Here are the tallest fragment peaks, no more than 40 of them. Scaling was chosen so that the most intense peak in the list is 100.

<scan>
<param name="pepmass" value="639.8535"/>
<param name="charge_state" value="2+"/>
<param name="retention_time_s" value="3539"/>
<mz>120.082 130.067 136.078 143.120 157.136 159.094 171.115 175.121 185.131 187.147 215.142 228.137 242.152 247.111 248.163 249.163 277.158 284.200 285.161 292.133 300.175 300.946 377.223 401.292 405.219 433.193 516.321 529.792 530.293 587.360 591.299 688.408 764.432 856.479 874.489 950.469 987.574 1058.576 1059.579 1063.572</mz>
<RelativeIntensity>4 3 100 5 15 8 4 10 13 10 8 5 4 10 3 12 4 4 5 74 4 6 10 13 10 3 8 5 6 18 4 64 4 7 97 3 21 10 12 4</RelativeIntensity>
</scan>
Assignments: imm(Y) at 136.078, y7 at 874.489, b3 at 292.133, y6 at 688.408, y8 at 987.574, y5 at 587.360, y3 at 401.292, internal YL-CO at 249.163, b4 at 405.219, y1 at 175.121, a4 at 377.223, y4 at 516.321, imm(W) at 159.094, y7-H2O at 856.479, internal YL at 277.158, b5 at 591.299, internal LW at 300.175
Interpretation: GAYLWTADLLR 99%
Molecular formula: C60H91N15O16; Error: +12.2 ppm; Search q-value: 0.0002; Observed mass: 1277.692 Da

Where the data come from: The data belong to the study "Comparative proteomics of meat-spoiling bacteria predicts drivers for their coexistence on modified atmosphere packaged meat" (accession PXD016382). Conditions of this sample: material: bacterial cells; medium: meat simulation medium; time: exponential growth phase. For digestion, trypsin was used. Instrument: Q Exactive HF-X, HCD.